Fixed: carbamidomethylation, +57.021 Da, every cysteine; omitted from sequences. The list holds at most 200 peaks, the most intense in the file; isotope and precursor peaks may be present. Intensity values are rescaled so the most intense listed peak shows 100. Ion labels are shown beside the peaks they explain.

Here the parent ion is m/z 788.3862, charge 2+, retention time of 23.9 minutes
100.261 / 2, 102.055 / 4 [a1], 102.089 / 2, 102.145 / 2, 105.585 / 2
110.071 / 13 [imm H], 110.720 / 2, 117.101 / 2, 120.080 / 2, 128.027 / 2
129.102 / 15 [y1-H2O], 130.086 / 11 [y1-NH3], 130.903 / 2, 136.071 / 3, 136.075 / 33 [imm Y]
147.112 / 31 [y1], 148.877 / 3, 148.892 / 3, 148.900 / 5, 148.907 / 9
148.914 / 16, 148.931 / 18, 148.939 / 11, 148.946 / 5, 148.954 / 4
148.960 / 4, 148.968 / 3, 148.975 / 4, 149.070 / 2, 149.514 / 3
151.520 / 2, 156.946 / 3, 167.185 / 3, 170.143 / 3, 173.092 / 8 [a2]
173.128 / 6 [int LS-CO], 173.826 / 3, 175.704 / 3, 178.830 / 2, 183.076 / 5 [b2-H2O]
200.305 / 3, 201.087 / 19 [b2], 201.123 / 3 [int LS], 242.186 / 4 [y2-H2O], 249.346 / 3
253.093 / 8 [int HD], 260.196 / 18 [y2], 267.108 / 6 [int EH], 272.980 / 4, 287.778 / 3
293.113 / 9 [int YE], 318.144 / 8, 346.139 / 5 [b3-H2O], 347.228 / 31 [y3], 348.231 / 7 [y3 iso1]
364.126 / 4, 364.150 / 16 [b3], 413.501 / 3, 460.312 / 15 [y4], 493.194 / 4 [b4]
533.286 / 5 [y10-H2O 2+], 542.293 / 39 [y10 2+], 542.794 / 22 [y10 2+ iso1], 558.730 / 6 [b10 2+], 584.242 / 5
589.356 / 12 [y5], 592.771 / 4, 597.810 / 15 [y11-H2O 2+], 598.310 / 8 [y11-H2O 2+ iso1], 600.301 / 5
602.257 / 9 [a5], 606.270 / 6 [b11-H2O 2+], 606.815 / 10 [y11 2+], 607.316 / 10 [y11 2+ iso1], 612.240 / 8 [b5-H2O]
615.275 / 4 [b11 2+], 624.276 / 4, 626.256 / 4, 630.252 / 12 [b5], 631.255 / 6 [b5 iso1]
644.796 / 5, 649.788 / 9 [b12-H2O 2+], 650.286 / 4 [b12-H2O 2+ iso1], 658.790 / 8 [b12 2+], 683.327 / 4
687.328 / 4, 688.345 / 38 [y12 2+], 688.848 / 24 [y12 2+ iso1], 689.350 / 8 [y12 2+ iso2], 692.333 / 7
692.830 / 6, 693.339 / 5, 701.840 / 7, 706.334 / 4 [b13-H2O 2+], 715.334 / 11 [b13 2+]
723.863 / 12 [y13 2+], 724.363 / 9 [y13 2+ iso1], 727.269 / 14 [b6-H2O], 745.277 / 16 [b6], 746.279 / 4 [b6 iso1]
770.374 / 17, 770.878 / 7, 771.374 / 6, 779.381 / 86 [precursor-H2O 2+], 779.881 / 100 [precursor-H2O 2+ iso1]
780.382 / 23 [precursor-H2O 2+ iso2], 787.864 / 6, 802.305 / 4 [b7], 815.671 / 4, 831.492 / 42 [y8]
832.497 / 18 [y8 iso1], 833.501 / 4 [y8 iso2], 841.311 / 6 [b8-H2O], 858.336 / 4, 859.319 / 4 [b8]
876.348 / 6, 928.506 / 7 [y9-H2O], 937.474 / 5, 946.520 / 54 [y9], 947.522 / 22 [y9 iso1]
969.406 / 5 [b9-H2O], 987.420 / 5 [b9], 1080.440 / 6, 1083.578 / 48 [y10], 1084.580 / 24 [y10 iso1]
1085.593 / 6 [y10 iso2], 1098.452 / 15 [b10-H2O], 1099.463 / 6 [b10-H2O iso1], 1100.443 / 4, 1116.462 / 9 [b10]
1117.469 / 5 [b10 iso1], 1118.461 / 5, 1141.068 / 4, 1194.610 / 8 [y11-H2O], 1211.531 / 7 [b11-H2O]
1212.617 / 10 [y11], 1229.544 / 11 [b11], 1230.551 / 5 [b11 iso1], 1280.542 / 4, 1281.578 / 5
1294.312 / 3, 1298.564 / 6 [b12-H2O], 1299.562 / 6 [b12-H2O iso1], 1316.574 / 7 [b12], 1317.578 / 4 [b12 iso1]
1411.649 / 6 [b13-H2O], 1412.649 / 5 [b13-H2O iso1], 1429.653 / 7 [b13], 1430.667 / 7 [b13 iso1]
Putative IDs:
1. EAYEHDGGKELSLK (very strong)
Molecular formula: C68H106N18O25
Theoretical neutral mass: 1574.7577 Da
Intensity explained: 80%
Bonds covered: 13 of 13
Order not shown by the fragments: none

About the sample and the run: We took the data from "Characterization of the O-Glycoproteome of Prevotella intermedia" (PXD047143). The sample derives from Prevotella intermedia ATCC 25611 = DSM 20706. Sample conditions: strain: ATCC 25611. Proteins were proteolysed with trypsin. The instrument was Orbitrap Fusion Lumos.